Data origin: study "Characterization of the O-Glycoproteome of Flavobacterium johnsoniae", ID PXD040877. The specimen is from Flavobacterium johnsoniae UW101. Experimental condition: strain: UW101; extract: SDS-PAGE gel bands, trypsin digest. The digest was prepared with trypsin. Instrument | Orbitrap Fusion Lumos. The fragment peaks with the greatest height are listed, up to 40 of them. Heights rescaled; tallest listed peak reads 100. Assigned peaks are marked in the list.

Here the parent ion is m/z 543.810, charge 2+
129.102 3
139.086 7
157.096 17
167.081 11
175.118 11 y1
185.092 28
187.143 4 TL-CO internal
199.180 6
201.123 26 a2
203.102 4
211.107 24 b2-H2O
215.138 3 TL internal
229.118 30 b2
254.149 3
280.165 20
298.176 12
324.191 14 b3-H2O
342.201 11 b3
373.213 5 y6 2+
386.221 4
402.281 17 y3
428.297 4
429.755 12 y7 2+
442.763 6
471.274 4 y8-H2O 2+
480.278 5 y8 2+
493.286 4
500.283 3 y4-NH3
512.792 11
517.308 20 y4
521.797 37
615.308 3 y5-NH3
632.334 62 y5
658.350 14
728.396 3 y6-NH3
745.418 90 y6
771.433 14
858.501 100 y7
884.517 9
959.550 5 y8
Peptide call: (+26.02)-TTLIDDKVR
ID confidence: 80%